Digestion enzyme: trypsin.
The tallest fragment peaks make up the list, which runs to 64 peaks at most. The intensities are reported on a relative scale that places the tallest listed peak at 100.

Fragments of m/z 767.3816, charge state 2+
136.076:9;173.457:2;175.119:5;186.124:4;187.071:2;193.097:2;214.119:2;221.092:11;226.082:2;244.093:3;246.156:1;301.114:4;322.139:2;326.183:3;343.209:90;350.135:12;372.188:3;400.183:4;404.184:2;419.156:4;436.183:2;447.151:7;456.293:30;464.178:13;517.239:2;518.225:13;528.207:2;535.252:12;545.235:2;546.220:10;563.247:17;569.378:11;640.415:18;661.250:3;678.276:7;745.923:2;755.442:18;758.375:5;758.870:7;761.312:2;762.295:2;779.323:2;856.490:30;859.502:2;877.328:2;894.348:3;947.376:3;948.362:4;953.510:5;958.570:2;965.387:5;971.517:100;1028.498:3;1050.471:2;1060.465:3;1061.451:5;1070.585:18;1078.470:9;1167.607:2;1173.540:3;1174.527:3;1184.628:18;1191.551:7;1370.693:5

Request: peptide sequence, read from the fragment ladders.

Precursor (2+) at m/z 767.3816: neutral mass 1532.749 Da.

y ions, from the C-terminus, starting at water plus a proton (19.018):
y1 175.119: +156.101 = R
y2 246.156: +71.037 = A
y3 343.209: +97.053 = P
y4 456.293: +113.084 = L/I
y5 569.378: +113.085 = L/I
y6 640.415: +71.037 = A
y7 755.442: +115.027 = D
y8 856.490: +101.048 = T
y9 971.517: +115.027 = D
y10 1070.585: +99.068 = V
y11 1184.628: +114.043 = N
y ion 1370.693: +186.065 = a gap that could be W, or A + D, or E + G
Final y -> MH+: 163.06 = Y

b fragments, read from the N-terminus, starting with one proton (1.007):
b2 221.092: +220.085 = a gap that could be G + Y
b3 350.135: +129.043 = E
b4 464.178: +114.043 = N
b5 563.247: +99.069 = V
b6 678.276: +115.029 = D
b7 779.323: +101.047 = T
b8 894.348: +115.025 = D
b9 965.387: +71.039 = A
b10 1078.470: +113.083 = L/I
b11 1191.551: +113.081 = L/I
Gap from the last b ion to MH+ - H2O: 324.19 = a stretch of undetermined residues

Given the precursor mass, the b ion at 221.092 and the y ion at 1370.693 break bonds that are 57.02 apart: G

The peptide that matches is YGENVDTDAIIPAR, with a calculated mass of 1532.747 Da. The steps do not tell L from I, so the letters chosen there are not shown by the ladders.

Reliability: very high, 99%
Matched peaks: {"175.12": "y1", "246.16": "y2", "343.21": "y3", "456.29": "y4", "569.38": "y5", "640.42": "y6", "755.44": "y7", "856.49": "y8", "971.52": "y9", "1070.59": "y10", "1184.63": "y11", "1370.69": "y13", "221.09": "b2", "350.14": "b3", "464.18": "b4", "563.25": "b5", "678.28": "b6", "779.32": "b7", "894.35": "b8", "965.39": "b9", "1078.47": "b10", "1191.55": "b11", "326.18": "y3-NH3", "953.51": "y9-H2O", "1167.61": "y11-NH3", "447.15": "b4-NH3", "545.24": "b5-H2O", "546.22": "b5-NH3", "661.25": "b6-NH3", "761.31": "b7-H2O", "762.30": "b7-NH3", "877.33": "b8-NH3", "947.38": "b9-H2O", "948.36": "b9-NH3", "1060.47": "b10-H2O", "1061.45": "b10-NH3", "1173.54": "b11-H2O", "1174.53": "b11-NH3", "193.10": "a2", "322.14": "a3", "436.18": "a4", "535.25": "a5", "1050.47": "a10", "758.38": "p-H2O++", "758.87": "p-NH3++", "186.12": "internal NV-CO", "187.07": "internal GE", "214.12": "internal NV", "226.08": "internal EN-H2O", "244.09": "internal EN", "301.11": "internal GEN", "400.18": "internal GENV", "136.08": "Y immonium"}